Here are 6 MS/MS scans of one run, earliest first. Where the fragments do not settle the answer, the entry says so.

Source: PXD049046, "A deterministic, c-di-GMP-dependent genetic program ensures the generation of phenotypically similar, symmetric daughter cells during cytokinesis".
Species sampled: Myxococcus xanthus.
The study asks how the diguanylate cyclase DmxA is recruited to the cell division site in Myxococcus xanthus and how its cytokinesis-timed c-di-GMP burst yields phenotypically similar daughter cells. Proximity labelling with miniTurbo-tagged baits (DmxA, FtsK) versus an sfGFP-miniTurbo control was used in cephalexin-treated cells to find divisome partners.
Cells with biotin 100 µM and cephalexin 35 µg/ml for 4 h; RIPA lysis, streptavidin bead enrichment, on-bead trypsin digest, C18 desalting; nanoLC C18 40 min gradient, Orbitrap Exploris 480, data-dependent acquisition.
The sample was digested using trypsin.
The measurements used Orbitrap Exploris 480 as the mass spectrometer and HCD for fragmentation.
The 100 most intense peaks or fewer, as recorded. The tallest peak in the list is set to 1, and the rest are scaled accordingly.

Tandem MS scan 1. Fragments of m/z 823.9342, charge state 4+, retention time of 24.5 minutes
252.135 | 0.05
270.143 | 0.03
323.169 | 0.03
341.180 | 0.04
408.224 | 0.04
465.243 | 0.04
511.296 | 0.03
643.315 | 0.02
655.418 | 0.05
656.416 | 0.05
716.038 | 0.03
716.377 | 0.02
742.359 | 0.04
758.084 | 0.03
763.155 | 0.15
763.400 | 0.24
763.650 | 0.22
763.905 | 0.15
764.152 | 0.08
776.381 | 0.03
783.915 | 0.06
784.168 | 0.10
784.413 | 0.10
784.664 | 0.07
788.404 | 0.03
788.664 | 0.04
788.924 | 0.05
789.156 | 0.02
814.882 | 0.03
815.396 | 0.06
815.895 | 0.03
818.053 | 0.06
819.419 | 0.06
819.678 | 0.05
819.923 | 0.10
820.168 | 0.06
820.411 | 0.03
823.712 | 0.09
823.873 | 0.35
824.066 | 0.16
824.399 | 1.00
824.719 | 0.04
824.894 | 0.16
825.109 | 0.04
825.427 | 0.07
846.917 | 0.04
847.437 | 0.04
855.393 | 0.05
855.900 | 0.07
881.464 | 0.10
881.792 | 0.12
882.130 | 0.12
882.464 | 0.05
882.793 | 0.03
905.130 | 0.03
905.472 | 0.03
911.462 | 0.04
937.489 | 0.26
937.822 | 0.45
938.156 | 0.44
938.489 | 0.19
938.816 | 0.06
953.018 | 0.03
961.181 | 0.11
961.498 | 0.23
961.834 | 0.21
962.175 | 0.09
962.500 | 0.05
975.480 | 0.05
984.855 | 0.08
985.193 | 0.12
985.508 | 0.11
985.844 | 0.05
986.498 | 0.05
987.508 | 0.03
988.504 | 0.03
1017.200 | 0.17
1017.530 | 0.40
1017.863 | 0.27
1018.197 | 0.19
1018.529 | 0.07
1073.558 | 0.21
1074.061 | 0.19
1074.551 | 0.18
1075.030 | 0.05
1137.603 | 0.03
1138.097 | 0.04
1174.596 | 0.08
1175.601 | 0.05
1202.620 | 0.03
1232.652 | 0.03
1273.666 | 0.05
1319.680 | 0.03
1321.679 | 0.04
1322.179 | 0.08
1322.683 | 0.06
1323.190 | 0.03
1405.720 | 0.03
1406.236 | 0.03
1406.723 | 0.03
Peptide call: AATPAAPAPAAEKPVEKPGHQVTSPFVGTFYR (0.99)
Mods: none | Theoretical neutral mass: 3291.7040 Da | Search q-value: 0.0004
Marked peaks:
  252.135 internal-ATP-18
  270.143 internal-ATP
  323.169 b(4)-18
  341.180 b(4)
  408.224 internal-PAAPA
  465.243 b(6)-18
  643.315 y(5)
  716.038 y(19)^3+
  716.377 y(19)^3+ iso1
  763.155 y(29)^4+
  763.400 y(29)^4+ iso1
  763.650 y(29)^4+ iso2
  763.905 y(29)^4+ iso3
  819.419 precursor-18^4+
  819.678 precursor-17^4+
  819.923 precursor-17^4+ iso1
  820.168 precursor-17^4+ iso2
  846.917 y(15)^2+
  881.464 y(24)^3+
  881.792 y(24)^3+ iso1
  882.130 y(24)^3+ iso2
  882.464 y(24)^3+ iso3
  905.130 y(25)^3+
  905.472 y(25)^3+ iso1
  937.489 y(26)^3+
  937.822 y(26)^3+ iso1
  938.156 y(26)^3+ iso2
  938.489 y(26)^3+ iso3
  961.181 y(27)^3+
  975.480 y(17)^2+
  984.855 y(28)^3+
  985.193 y(28)^3+ iso1
  986.498 y(8)
  987.508 y(8) iso1
  988.504 y(8) iso2
  1017.200 y(29)^3+
  1017.530 y(29)^3+ iso1
  1017.863 y(29)^3+ iso2
  1018.197 y(29)^3+ iso3
  1073.558 y(9)
  1137.603 y(20)^2+
  1138.097 y(20)^2+ iso1
  1174.596 y(10)
  1175.601 y(10) iso1
  1202.620 b(25)^2+
  1273.666 y(11)
  1321.679 y(24)^2+
  1322.179 y(24)^2+ iso1
  1322.683 y(24)^2+ iso2
  1323.190 y(24)^2+ iso3
  1405.720 y(26)^2+

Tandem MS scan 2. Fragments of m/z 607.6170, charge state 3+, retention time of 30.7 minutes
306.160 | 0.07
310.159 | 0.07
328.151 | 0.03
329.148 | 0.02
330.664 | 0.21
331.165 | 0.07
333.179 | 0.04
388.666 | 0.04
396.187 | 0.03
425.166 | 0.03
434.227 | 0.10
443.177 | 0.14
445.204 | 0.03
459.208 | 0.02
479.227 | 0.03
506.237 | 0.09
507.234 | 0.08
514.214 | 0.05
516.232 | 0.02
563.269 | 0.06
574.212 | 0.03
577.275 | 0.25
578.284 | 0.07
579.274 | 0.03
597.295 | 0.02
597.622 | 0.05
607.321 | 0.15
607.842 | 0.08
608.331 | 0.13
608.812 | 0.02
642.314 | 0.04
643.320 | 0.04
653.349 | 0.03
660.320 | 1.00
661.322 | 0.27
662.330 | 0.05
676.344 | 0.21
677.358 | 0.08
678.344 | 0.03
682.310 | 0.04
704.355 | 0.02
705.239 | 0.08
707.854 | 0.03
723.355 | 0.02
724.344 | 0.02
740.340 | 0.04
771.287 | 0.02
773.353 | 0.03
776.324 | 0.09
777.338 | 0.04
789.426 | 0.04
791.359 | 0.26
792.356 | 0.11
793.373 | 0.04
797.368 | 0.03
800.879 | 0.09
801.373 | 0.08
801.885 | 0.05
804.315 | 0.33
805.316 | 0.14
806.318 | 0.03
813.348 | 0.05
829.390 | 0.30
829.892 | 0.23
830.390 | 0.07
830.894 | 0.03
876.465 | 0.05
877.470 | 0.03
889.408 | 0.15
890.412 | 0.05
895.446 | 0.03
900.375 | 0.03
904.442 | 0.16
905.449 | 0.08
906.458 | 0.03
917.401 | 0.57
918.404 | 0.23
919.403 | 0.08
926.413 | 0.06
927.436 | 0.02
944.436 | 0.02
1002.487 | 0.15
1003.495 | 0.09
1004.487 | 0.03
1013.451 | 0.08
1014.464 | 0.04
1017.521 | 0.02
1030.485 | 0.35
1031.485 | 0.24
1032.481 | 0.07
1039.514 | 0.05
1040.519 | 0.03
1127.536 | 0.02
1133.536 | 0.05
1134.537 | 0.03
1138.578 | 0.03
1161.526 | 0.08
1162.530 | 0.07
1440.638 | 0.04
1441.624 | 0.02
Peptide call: YGGEEFVIIMPETDAK plus a sodium ion in place of a proton (+21.982 Da), site not determined (0.90)
Marked peaks:
  328.151 internal-PET
  330.664 y(6)^2+
  331.165 y(6)^2+ iso1
  333.179 y(3)
  396.187 y(7)^2+
  434.227 y(4)
  443.177 internal-PETD
  514.214 internal-PETDA
  563.269 y(5)
  642.314 y(6)-18
  660.320 y(6)
  661.322 y(6) iso1
  662.330 y(6) iso2
  705.239 b(6)
  707.854 y(12)^2+
  773.353 y(7)-18
  776.324 a(7)
  791.359 y(7)
  792.356 y(7) iso1
  800.879 y(14)^2+
  804.315 b(7)
  805.316 b(7) iso1
  806.318 b(7) iso2
  829.390 y(15)^2+
  829.892 y(15)^2+ iso1
  830.390 y(15)^2+ iso2
  830.894 y(15)^2+ iso3
  889.408 a(8)
  890.412 a(8) iso1
  904.442 y(8)
  905.449 y(8) iso1
  906.458 y(8) iso2
  917.401 b(8)
  918.404 b(8) iso1
  919.403 b(8) iso2
  1002.487 a(9)
  1003.495 a(9) iso1
  1017.521 y(9)
  1030.485 b(9)
  1031.485 b(9) iso1
  1032.481 b(9) iso2
  1133.536 a(10)
  1134.537 a(10) iso1
  1161.526 b(10)
  1162.530 b(10) iso1

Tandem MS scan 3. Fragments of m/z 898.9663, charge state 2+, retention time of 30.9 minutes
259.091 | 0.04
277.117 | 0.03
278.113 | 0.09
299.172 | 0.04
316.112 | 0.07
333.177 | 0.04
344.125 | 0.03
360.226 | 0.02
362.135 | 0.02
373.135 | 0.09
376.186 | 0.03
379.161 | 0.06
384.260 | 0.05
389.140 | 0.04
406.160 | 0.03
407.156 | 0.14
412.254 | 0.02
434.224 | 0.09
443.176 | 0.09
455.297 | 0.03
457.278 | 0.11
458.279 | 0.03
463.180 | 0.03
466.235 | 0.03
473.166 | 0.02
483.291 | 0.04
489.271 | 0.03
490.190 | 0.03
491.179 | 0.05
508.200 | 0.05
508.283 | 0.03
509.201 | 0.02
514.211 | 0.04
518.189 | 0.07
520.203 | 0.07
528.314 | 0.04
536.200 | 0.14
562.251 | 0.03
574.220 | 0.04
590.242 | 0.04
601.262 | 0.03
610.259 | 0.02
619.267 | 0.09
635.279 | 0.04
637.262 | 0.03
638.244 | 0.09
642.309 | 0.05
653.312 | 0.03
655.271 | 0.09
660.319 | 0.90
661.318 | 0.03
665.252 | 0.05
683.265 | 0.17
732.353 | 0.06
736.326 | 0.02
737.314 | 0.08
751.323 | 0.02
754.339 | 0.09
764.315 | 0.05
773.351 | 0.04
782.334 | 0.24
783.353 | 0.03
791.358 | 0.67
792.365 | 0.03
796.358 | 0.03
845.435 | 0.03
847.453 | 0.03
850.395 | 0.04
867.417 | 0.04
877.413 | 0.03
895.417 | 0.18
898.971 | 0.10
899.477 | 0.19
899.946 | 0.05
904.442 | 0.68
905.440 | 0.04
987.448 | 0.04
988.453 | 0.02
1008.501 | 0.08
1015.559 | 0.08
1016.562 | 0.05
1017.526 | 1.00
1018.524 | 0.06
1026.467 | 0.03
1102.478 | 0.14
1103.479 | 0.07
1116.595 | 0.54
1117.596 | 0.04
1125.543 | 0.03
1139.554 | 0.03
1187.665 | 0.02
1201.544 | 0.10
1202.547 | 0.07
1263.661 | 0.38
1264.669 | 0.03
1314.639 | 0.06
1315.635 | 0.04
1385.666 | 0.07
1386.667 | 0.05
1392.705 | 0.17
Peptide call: AGLGIALVN[Deamidated]GFTTDGAYR (0.60)
Marked peaks:
  299.172 b(4)
  384.260 a(5)
  412.254 b(5)
  455.297 a(6)
  466.235 y(4)
  483.291 b(6)
  783.353 y(7)
  987.448 y(9)
  988.453 y(9) iso1
  1102.478 y(10)
  1103.479 y(10) iso1
  1201.544 y(11)
  1202.547 y(11) iso1
  1314.639 y(12)
  1315.635 y(12) iso1
  1385.666 y(13)
  1386.667 y(13) iso1

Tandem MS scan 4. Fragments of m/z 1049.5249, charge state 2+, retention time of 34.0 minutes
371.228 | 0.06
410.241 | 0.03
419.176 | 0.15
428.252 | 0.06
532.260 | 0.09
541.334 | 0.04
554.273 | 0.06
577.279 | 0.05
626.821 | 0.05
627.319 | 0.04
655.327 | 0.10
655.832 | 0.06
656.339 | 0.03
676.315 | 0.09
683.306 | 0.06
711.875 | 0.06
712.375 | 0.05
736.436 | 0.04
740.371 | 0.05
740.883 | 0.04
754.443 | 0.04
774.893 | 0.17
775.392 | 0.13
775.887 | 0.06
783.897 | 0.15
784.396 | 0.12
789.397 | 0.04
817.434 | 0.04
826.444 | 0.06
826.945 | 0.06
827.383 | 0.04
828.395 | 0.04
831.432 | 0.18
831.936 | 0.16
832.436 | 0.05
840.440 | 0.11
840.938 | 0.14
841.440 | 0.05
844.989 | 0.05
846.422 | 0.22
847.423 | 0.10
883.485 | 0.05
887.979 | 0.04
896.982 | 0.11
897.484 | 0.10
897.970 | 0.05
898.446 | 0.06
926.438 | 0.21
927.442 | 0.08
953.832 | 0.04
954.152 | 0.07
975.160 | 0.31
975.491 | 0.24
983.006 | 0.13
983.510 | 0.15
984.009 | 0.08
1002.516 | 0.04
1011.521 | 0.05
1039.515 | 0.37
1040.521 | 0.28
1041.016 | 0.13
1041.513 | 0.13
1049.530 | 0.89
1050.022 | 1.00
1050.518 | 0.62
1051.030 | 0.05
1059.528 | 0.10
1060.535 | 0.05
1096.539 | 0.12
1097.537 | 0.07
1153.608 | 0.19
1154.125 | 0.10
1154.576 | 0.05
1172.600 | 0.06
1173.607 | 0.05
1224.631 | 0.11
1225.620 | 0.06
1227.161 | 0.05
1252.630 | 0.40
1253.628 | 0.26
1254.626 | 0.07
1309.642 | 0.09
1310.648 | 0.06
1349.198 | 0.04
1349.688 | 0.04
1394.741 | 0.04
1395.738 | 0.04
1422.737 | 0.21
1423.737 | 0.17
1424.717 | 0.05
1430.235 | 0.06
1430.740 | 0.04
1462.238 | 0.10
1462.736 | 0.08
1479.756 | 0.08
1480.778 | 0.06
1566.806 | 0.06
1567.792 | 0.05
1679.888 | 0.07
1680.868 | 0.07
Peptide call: PGGARDEGSVLGGVGLGSLLGDD (0.99)
Mods: none | Theoretical neutral mass: 2097.0338 Da | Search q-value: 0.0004
Marked peaks:
  371.228 internal-LGSL
  419.176 y(4)
  532.260 y(5)
  554.273 b(6)
  577.279 b(13)^2+
  626.821 b(14)^2+
  627.319 b(14)^2+ iso1
  655.327 b(15)^2+
  655.832 b(15)^2+ iso1
  656.339 b(15)^2+ iso2
  676.315 y(7)
  683.306 b(7)
  711.875 b(16)^2+
  712.375 b(16)^2+ iso1
  740.371 b(17)^2+
  774.893 b(18)-18^2+
  775.392 b(18)-18^2+ iso1
  775.887 b(18)-18^2+ iso2
  783.897 b(18)^2+
  784.396 b(18)^2+ iso1
  789.397 y(8)
  831.432 b(19)-18^2+
  831.936 b(19)-18^2+ iso1
  832.436 b(19)-18^2+ iso2
  840.440 b(19)^2+
  840.938 b(19)^2+ iso1
  841.440 b(19)^2+ iso2
  846.422 y(9)
  847.423 y(9) iso1
  887.979 b(20)-18^2+
  896.982 b(20)^2+
  897.484 b(20)^2+ iso1
  926.438 b(10)
  927.442 b(10) iso1
  983.006 b(22)^2+
  983.510 b(22)^2+ iso1
  984.009 b(22)^2+ iso2
  1002.516 y(11)
  1011.521 a(11)
  1039.515 b(11)
  1040.521 b(11) iso1
  1049.530 precursor^2+
  1050.022 precursor^2+ iso1
  1050.518 precursor^2+ iso2
  1059.528 y(12)
  1060.535 y(12) iso1
  1096.539 b(12)
  1097.537 b(12) iso1
  1172.600 y(13)
  1173.607 y(13) iso1
  1224.631 a(14)
  1252.630 b(14)
  1253.628 b(14) iso1
  1254.626 b(14) iso2
  1309.642 b(15)
  1310.648 b(15) iso1
  1394.741 a(16)
  1395.738 a(16) iso1
  1422.737 b(16)
  1423.737 b(16) iso1
  1479.756 b(17)
  1566.806 b(18)
  1679.888 b(19)

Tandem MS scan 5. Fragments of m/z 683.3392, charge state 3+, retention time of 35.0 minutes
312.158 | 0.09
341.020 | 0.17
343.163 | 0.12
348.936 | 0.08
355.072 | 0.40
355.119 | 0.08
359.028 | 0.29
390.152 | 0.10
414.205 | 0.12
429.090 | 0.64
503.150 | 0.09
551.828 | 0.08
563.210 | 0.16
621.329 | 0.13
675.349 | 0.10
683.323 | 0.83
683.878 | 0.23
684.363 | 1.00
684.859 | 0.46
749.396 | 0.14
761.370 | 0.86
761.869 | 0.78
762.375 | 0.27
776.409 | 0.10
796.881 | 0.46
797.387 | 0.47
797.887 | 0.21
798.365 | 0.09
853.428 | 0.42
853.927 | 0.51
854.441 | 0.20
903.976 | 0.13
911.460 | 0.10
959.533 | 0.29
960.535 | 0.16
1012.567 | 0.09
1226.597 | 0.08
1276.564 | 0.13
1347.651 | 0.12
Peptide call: GGEVLAPGDGVDPLQFIDAR with a sodium ion in place of a proton (+21.982 Da); the site is not settled (0.40)
Marked peaks:
  312.158 internal-VDP
  343.163 b(4)
  563.210 internal-PGD[Cation:Na]GVD
  621.329 y(5)
  749.396 y(6)
  761.370 y(14)^2+
  761.869 y(14)^2+ iso1
  762.375 y(14)^2+ iso2
  796.881 y(15)^2+
  797.387 y(15)^2+ iso1
  797.887 y(15)^2+ iso2
  853.428 y(16)^2+
  853.927 y(16)^2+ iso1
  959.533 y(8)
  960.535 y(8) iso1

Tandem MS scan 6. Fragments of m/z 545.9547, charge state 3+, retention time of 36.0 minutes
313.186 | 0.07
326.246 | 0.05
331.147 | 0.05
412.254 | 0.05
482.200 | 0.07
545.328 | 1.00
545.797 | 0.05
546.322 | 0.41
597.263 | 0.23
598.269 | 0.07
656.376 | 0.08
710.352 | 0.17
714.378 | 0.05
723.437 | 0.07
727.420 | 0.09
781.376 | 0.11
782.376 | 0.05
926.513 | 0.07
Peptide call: VLLAQMAQALSEQHP (0.90)
Mods: none | Theoretical neutral mass: 1634.8450 Da | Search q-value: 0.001
Marked peaks:
  313.186 internal-LAQ
  326.246 b(3)
  331.147 internal-AQM
  482.200 internal-SEQH
  597.263 y(5)
  598.269 y(5) iso1
  656.376 b(6)
  710.352 y(6)
  727.420 b(7)
  781.376 y(7)
  782.376 y(7) iso1
  926.513 b(9)